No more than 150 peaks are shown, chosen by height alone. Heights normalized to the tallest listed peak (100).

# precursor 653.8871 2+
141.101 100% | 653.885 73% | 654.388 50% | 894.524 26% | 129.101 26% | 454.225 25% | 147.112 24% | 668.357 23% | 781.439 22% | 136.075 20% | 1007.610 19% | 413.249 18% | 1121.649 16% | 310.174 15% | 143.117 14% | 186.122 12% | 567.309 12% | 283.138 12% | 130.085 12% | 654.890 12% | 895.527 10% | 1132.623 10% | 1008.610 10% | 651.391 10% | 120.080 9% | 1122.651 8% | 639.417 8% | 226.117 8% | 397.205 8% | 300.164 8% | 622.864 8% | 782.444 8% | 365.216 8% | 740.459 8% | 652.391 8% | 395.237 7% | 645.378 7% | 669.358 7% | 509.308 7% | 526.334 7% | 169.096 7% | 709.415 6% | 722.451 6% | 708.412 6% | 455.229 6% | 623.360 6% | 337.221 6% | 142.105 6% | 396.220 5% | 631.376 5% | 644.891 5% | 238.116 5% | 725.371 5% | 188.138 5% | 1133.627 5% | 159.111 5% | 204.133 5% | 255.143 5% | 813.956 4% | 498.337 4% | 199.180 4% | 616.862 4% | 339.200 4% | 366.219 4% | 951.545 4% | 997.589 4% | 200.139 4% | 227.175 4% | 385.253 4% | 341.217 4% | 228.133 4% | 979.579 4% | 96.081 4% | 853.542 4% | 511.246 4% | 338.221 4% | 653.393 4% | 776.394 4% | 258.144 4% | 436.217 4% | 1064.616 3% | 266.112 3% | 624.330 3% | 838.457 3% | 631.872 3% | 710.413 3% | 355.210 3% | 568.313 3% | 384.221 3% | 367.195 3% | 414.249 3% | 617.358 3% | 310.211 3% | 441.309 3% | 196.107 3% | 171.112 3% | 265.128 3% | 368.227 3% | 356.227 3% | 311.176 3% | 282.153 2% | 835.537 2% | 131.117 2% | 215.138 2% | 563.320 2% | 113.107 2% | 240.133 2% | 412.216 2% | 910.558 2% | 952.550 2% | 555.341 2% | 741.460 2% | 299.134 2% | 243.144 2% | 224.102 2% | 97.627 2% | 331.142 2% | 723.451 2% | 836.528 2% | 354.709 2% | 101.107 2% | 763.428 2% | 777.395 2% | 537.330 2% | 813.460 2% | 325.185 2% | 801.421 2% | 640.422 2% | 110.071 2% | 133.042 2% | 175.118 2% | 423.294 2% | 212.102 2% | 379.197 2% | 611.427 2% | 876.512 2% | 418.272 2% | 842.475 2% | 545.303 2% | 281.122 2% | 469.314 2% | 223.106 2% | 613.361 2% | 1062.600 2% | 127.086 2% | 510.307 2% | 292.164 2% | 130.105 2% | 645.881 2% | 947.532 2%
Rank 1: [Carbamidomethyl]-KNILLTIGSYK
Reliability: 80%
Lower-ranked matches: K[Carbamidomethyl]NILLTIGSYK (confidence 10%)
From protein: Multifunctional protein CAD (CAD, P27708) | Neutral mass: 1305.760 Da
Annotation for the leading candidate: y(1) at 147.112; y(2) at 310.174; y(3) at 397.205; y(4) at 454.225; y(5) at 567.309; y(6) at 668.357; y(7) at 781.439; y(8) at 894.524; y(9) at 1007.610; y(10) at 1121.649; b(1) at 186.122; b(2) at 300.164; b(3) at 413.249; b(4) at 526.334; b(5) at 639.417; b(6) at 740.459; b(7) at 853.542; b(8) at 910.558; b(9) at 997.589; y(1)-H2O at 129.101; y(1)-NH3 at 130.085; y(2)-H2O at 292.164; y(3)-H2O at 379.197; y(4)-H2O at 436.217; y(7)-H2O at 763.428; y(8)-H2O at 876.512; b(2)-H2O at 282.153; b(2)-NH3 at 283.138; b(3)-H2O at 395.237; b(3)-NH3 at 396.220; b(4)-NH3 at 509.308; b(6)-H2O at 722.451; b(7)-H2O at 835.537; b(7)-H2O(2+) at 418.272; b(9)-H2O at 979.579; a(3) at 385.253; a(4) at 498.337; p-NH3(2+) at 645.378; p(2+) at 653.885; internal IG-CO at 143.117; internal IG at 171.112; internal IL-CO at 199.180; internal NI-CO at 200.139; internal LT at 215.138; internal IL at 227.175; internal NI at 228.133; internal IGS-H2O at 240.133; internal IGS at 258.144; internal NIL at 341.217; imm K at 101.107; imm Y at 136.075; y(1)-H2O iso1 at 130.105; y(2) iso1 at 311.176; b(3) iso1 at 414.249; y(4) iso1 at 455.229; b(4)-NH3 iso1 at 510.307; y(5) iso1 at 568.313; b(5) iso1 at 640.422; p-NH3(2+) iso1 at 645.881; p(2+) iso1 at 654.388; p(2+) iso2 at 654.890; y(6) iso1 at 669.358; b(6)-H2O iso1 at 723.451; b(6) iso1 at 741.460; y(7) iso1 at 782.444; y(8) iso1 at 895.527; y(9) iso1 at 1008.610; y(10) iso1 at 1122.651

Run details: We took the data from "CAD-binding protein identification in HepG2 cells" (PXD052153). The sample analysed here came from Homo sapiens. Sample details: strain: HepG2; material: cell lysate; genotype: stable expression of FLAG-tagged CAD; treatment: pull-down with bait FLAG-CAD; extract: anti-FLAG M2 affinity purification, on-bead tryptic digest. Proteins were cut into peptides with trypsin. Recorded with HCD fragmentation (instrument: Q Exactive).